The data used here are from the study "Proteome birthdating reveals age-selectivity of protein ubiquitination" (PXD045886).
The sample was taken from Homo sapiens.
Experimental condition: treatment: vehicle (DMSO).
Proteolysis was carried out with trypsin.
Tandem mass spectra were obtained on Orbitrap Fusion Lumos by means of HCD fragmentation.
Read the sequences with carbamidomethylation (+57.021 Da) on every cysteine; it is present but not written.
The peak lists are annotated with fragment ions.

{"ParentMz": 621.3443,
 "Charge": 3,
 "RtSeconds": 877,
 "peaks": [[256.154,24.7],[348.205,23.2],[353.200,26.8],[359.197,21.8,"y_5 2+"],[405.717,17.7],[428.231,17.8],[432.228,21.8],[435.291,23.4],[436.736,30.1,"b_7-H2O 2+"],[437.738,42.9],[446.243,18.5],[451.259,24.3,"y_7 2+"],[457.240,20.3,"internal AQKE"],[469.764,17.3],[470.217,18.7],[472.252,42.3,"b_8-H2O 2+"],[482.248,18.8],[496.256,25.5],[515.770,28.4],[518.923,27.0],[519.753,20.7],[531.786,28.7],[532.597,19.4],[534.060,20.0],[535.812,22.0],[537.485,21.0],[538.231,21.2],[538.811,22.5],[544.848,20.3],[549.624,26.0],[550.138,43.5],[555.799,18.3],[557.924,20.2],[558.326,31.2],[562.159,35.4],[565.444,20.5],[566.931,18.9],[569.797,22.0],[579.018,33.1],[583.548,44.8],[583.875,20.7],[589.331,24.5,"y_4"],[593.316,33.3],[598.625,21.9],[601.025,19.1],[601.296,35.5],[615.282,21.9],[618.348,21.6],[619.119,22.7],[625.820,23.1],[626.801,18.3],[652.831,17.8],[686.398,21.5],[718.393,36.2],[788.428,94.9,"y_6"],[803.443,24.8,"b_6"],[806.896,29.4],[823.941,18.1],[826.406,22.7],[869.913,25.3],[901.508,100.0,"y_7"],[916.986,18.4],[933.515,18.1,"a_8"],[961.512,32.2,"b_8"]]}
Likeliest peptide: VK(+114.04)VTFNSALAQKEAK(+114.04)
Match confidence: 35%
Other candidates: VK(+114.04)VTFNSALAQK(+114.04)EAK, probability 5%; something unlisted, probability 60%
Measured neutral mass: 1861.011 Da